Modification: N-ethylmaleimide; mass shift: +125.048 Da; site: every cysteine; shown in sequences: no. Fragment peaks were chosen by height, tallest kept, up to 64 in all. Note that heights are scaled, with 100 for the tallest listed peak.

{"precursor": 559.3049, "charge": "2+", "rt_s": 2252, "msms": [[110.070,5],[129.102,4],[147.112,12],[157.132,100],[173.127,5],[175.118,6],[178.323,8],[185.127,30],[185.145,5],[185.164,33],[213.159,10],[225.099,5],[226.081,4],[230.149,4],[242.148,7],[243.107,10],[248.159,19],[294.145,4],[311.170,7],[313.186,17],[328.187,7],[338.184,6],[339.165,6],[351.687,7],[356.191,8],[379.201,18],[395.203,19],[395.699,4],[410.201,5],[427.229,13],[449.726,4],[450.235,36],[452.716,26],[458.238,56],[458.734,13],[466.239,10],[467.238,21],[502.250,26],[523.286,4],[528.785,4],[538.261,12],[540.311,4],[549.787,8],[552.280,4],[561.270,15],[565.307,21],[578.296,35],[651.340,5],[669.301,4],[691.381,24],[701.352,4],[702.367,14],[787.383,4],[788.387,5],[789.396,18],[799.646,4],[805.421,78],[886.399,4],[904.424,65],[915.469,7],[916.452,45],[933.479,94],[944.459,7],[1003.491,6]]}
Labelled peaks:
129.102	y1-18
147.112	y1
157.132	a2
185.127	b2
230.149	y2-18
242.148	IQ internal
243.107	QN internal
248.159	y2
313.186	b3
356.191	IQN internal
379.201	y3
410.201	b4-17
427.229	b4
450.235	y4
458.238	y8-18(2+)
458.734	y8-17(2+)
467.238	y8(2+)
523.286	b5-17
540.311	b5
561.270	y5-17
578.296	y5
651.340	b6-17
691.381	y6
788.387	y7-17
805.421	y7
915.469	y8-18
916.452	y8-17
933.479	y8
Candidate sequences:
1. AIQNIQAMTK: 0.99
Modifications: none
Calculated monoisotopic mass: 1116.5961 Da
Mass error: -0.8 ppm
Cleavages seen: 8 of 9
Neutral mass: 1116.595 Da
Residues the ladder does not order: A1-I2

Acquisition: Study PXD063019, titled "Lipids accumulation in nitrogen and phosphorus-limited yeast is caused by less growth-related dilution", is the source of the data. Species in the dataset: Yarrowia lipolytica and Rhodotorula toruloides. Recorded for this sample: strain: IFO0880; material: cells; method: label-free data-dependent acquisition, Orbitrap Fusion Lumos. Protease: trypsin. Ions fragmented via HCD.